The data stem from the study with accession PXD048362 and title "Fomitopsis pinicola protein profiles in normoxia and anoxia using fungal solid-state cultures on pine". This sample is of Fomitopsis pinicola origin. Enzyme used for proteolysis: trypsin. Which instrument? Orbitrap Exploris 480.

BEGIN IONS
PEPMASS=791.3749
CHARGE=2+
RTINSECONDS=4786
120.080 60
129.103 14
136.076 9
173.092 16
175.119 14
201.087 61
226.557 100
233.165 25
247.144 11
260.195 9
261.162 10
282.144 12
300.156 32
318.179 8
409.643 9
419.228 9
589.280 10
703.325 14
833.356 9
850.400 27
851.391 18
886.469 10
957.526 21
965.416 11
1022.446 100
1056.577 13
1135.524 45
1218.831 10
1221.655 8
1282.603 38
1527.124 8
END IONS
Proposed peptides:
1) EAVFIGDFNNWNR: high, 99%
Modifications: none | Matched intensity: 68% | Bonds covered: 9 of 12 | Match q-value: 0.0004 | From protein: 1,4-alpha-glucan-branching enzyme (FOMPIDRAFT_61895, S8F0M0) | Observed mass: 1580.735 Da | Residues the ladder does not order: E1-A2, N10-N12
Peak labels:
imm. F: 120.080
a2: 173.092
y1: 175.119
b2: 201.087
int. FI-CO: 233.165
int. VF: 247.144
int. FI: 261.162
b3-H2O: 282.144
b3: 300.156
int. AVF: 318.179
y4: 589.280
y5: 703.325
y6-NH3: 833.356
y6: 850.400
y7: 965.416
y8: 1022.446
y9: 1135.524
y10: 1282.603